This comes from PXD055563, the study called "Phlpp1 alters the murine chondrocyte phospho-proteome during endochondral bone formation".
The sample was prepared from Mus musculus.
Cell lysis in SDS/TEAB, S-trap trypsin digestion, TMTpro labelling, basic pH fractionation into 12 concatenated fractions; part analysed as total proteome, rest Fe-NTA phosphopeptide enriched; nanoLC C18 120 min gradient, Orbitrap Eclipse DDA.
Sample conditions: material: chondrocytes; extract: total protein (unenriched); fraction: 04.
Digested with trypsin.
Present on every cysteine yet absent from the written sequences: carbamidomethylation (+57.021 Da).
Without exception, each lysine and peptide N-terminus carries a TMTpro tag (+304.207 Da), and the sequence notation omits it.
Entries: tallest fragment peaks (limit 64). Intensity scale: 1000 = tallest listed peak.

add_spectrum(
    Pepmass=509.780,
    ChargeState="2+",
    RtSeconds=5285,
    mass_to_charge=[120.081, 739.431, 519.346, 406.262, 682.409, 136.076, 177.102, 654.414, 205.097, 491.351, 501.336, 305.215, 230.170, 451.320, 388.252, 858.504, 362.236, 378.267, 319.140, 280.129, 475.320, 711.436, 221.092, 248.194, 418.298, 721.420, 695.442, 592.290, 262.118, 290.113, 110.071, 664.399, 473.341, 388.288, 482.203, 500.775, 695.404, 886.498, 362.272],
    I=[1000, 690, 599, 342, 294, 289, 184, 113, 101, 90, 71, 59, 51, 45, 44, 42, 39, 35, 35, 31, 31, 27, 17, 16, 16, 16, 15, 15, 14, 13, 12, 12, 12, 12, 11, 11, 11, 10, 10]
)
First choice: TLYGFGG
Estimated probability: 98%
Formula: C42[13C]7H72N8[15N]2O13
Theoretical neutral mass: 1017.5456 Da
Bonds covered: 5 of 6
Interpreted peaks:
y3: 280.129
b1: 406.262
b2: 519.346
b3: 682.409
b4: 739.431
b5: 886.498
y3-H2O: 262.118
y4-H2O: 319.140
b2-H2O: 501.336
b3-H2O: 664.399
b4-H2O: 721.420
a1: 378.267
a2: 491.351
a3: 654.414
a4: 711.436
a5: 858.504
precursor-H2O++: 500.775
GF-CO internal: 177.102
GF internal: 205.097
YG internal: 221.092
immonium F: 120.081
immonium Y: 136.076
whole tag: 305.215